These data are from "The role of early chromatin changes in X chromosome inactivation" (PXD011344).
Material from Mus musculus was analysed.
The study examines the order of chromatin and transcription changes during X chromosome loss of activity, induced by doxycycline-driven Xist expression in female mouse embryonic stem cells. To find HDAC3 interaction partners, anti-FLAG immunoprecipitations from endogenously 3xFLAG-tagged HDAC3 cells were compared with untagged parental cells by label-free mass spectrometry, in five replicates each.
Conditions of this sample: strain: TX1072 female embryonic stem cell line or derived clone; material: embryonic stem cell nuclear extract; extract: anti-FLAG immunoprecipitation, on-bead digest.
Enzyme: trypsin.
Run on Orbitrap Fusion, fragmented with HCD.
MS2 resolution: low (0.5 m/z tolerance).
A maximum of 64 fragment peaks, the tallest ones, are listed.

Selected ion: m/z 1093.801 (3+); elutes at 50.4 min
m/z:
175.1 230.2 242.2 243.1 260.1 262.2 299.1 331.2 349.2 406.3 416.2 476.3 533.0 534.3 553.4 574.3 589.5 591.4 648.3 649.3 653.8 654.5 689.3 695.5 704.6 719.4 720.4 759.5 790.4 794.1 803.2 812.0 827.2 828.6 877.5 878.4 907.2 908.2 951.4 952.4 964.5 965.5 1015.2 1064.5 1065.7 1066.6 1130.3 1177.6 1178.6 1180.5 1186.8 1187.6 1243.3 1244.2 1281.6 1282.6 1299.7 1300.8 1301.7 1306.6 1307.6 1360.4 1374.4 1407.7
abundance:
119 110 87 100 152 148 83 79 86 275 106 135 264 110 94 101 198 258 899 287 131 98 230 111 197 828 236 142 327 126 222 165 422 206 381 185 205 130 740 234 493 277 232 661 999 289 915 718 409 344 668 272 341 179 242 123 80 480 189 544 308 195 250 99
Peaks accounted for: 175.1 -> y(1); 262.2 -> y(2); 331.2 -> y(3)-H2O; 349.2 -> y(3); 406.3 -> y(4); 416.2 -> b(4); 476.3 -> b(9)++; 533.0 -> b(10)++; 534.3 -> y(5); 574.3 -> b(6); 589.5 -> b(11)++; 591.4 -> y(6); 648.3 -> y(7); 649.3 -> y(7) isotope; 653.8 -> b(12)++; 689.3 -> b(7); 704.6 -> b(13)++; 719.4 -> y(8); 720.4 -> y(8) isotope; 790.4 -> y(9); 794.1 -> y(17)++; 812.0 -> b(15)++; 877.5 -> y(10); 878.4 -> y(10) isotope; 951.4 -> b(9); 952.4 -> b(9) isotope; 964.5 -> y(11); 965.5 -> y(11) isotope; 1064.5 -> b(10); 1177.6 -> b(11); 1178.6 -> b(11) isotope; 1180.5 -> y(13); 1281.6 -> y(14); 1282.6 -> y(14) isotope; 1306.6 -> b(12); 1307.6 -> b(12) isotope; 1407.7 -> b(13)
Peptide matches:
* RGSDASDFDLLETQSACSDTSESSAAGGQGSSR | 0.99
Mods: none; Matched intensity: 60%; Bond coverage: 23 of 32; Order taken from the database: R1-D4, A5-S6, F8-D9, Q14-S15, C17-D19, S21-E22